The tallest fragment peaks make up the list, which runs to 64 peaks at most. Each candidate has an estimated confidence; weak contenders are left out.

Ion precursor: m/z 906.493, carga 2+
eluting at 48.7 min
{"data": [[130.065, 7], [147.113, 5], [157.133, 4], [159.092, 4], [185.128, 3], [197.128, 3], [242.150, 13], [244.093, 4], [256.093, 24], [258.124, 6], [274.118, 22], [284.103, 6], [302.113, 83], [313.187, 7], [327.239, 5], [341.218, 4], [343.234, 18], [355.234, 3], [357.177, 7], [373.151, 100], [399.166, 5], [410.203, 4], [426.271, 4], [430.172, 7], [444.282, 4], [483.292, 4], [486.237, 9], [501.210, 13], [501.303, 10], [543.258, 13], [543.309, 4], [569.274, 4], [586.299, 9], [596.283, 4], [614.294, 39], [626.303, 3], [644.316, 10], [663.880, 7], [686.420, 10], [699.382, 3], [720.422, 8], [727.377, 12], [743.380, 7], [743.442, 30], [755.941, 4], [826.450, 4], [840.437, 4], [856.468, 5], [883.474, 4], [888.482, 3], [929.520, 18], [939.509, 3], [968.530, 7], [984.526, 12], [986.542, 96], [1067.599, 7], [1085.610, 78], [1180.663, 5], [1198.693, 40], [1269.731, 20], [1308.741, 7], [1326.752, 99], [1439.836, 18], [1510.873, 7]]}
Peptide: DWAIGAIVGWGK[Carbamidomethyl]GTPVK (confidence 90%)
Elemental formula: C85H130N22O22
Protein match: Outer membrane protein beta-barrel domain-containing protein (CTI16_07060, A0A2G8I5Q7)
Protein positions: 56-72
Species: Prevotella intermedia
What each peak is:
147.11: y1
157.13: int. AI-CO
159.09: immonium W
185.13: int. AI
197.13: int. PV
242.15: int. AIG
258.12: int. WA
274.12: a2
284.10: b2-H2O
302.11: b2
313.19: int. AIGA
341.22: int. GAIV
343.23: y3
355.23: int. IGAI
373.15: b3
426.27: y4-H2O
444.28: y4
483.29: y5-H2O
486.24: b4
501.30: y5
543.26: b5
543.31: y10++
586.30: a6
596.28: b6-H2O
614.29: b6
663.88: y13++
686.42: y6
699.38: a7
720.42: y14++
727.38: b7
743.44: y7
755.94: y15++
826.45: b8
883.47: b9
929.52: y8
968.53: y9-H2O
986.54: y9
1067.60: y10-H2O
1085.61: y10
1198.69: y11
1269.73: y12
1308.74: y13-H2O
1326.75: y13
1439.84: y14
1510.87: y15

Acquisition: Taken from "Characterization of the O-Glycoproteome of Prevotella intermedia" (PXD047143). Organism(s): Prevotella intermedia ATCC 25611 = DSM 20706. Sample details: strain: ATCC 25611. The protease here was trypsin. Instrument = Orbitrap Fusion Lumos.